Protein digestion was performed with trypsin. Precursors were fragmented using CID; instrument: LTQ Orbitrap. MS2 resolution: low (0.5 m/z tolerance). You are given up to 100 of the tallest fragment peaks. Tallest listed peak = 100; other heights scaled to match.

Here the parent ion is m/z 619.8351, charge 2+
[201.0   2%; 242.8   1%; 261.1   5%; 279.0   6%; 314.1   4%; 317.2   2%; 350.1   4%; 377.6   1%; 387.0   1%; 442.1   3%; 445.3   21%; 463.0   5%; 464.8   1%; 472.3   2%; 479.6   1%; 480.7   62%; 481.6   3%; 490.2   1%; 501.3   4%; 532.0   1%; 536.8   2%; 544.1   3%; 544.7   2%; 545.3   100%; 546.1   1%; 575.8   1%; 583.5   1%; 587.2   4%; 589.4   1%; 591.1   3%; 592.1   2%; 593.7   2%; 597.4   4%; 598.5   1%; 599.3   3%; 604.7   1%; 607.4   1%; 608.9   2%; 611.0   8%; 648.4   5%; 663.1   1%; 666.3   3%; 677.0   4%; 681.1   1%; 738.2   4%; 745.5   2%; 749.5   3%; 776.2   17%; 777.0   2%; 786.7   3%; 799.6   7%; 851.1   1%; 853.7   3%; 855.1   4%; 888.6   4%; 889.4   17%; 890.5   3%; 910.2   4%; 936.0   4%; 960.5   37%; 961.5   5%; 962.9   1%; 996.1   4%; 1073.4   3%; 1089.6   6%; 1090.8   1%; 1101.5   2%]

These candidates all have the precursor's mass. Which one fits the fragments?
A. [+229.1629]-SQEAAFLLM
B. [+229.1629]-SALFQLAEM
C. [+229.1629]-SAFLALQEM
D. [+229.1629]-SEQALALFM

Option B. Matching b and y ions: 3 for A, 13 for B, 7 for C and 3 for D.

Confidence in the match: 0.99
Annotated peaks: 261.1 [y2-H2O]; 279.0 [y2]; 350.1 [y3]; 445.3 [y4-H2O or b6++]; 501.3 [b3]; 591.1 [y5]; 648.4 [b4]; 738.2 [y6]; 776.2 [b5]; 889.4 [b6]; 890.5 [b6 isotope]; 960.5 [b7]; 961.5 [b7 isotope]; 1089.6 [b8]